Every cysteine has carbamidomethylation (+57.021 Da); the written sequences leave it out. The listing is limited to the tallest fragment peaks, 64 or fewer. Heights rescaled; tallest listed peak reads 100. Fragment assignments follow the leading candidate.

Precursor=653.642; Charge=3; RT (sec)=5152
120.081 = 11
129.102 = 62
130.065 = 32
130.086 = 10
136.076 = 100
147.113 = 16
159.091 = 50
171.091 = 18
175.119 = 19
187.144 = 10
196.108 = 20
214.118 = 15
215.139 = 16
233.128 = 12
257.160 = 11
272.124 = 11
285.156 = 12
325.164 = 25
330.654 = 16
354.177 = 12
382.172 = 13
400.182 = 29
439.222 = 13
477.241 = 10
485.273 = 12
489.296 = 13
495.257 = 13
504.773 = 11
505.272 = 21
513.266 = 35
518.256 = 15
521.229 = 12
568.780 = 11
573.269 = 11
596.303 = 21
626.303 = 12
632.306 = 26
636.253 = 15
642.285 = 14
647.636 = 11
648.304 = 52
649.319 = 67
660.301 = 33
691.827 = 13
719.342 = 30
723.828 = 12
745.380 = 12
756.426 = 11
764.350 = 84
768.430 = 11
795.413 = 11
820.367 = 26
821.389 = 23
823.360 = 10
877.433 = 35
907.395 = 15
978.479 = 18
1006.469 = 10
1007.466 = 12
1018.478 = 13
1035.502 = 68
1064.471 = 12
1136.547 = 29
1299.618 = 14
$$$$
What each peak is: 129.102 = a1, 130.086 = y1-NH3, 136.076 = imm Y, 147.113 = y1, 159.091 = imm W, 187.144 = internal TL-CO, 196.108 = b2-H2O, 214.118 = b2, 215.139 = internal TL, 257.160 = a3, 285.156 = b3, 325.164 = y4^2, 330.654 = b6^2, 382.172 = b4-H2O, 400.182 = b4, 439.222 = y6^2, 485.273 = a5, 489.296 = y3, 495.257 = b5-H2O, 513.266 = b5, 518.256 = y8^2, 568.780 = y9^2, 596.303 = b6-CH4SO, 632.306 = a6, 642.285 = b6-H2O, 647.636 = prec-H2O^3, 649.319 = y4, 660.301 = b6, 691.827 = y11-CH4SO^2, 723.828 = y11^2, 764.350 = y5, 823.360 = b7, 877.433 = y6, 907.395 = b8-NH3, 978.479 = y7, 1018.478 = y8-NH3, 1035.502 = y8, 1064.471 = b10-H2O, 1136.547 = y9, 1299.618 = y10
Suggested sequence: (+27.99)-KGADIM(+15.99)YTGTLDCWRK [0.90]
Modifications: formylation on the N-terminus and oxidation on M6 | Formula: C84H131N23O27S2 | Matched intensity: 71% | Source protein: ADP/ATP translocase 1 (Slc25a4, P48962)

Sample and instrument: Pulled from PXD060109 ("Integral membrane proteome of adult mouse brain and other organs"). Species of origin: Mus musculus. The sample: genotype: wild type; material: heart; extract: integral membrane fraction (carbonate-extracted); time: adult. Digested with trypsin.